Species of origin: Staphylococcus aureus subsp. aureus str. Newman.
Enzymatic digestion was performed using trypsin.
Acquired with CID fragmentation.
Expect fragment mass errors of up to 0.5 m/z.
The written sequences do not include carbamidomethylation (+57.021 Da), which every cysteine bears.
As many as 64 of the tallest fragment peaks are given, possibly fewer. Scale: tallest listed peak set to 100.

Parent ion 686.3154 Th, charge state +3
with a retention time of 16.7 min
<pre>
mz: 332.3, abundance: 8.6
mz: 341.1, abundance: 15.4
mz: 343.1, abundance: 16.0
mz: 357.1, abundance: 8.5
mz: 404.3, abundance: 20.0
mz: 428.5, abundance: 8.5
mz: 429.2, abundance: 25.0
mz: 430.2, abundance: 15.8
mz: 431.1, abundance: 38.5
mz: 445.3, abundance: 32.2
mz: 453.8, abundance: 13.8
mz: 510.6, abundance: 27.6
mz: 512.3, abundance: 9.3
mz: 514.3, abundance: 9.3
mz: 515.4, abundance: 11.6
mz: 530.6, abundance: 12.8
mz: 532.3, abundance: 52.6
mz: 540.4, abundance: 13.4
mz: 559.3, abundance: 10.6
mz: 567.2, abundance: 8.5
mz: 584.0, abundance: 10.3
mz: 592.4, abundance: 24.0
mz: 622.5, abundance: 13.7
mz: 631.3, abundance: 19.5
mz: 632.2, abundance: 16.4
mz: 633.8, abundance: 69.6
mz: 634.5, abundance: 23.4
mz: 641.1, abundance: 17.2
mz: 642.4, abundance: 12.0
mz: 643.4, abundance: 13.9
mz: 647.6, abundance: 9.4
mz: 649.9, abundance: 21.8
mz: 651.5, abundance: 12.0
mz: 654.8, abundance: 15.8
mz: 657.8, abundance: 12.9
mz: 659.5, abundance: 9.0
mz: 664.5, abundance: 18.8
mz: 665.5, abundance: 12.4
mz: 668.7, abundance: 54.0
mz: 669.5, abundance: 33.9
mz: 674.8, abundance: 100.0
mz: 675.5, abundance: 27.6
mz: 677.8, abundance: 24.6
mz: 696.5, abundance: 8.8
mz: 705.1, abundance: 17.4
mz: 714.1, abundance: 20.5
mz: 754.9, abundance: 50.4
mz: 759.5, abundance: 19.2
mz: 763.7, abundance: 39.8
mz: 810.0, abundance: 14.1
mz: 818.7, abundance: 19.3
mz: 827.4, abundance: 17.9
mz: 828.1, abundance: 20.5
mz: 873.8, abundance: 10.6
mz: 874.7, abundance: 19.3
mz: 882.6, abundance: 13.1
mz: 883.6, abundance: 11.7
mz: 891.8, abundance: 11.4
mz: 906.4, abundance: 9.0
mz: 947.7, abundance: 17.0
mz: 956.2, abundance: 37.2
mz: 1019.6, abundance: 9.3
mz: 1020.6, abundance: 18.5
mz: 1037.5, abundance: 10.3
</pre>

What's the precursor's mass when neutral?
Result 2055.924 Da; calc: (m/z − 1.00728) × 3.

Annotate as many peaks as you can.
y_3 +QEK 404.3
y_4 +Q 532.3
y_6 +QV 759.5
y_7 +M(+15.99) 906.4
y_8 +N 1020.6
y_9^2 +Y 592.4
b_9 1037.5
b_11^2 +NM(+15.99) 649.9
b_13^2 +QV 763.7
b_14^2 +Q 827.4
b_16^2 +QE 956.2
y_4-H2O 514.3
b_4-H2O 512.3
b_5 or y_5 631.3
y_12^2 or b_12^2 714.1

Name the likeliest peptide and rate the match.
YQHTTAATYNM(+15.99)QVQQEK (prob. 99%)

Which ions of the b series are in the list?
b9, b11, b13, b14 and b16.

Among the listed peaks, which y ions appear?
y3, y4, y6, y7, y8 and y9.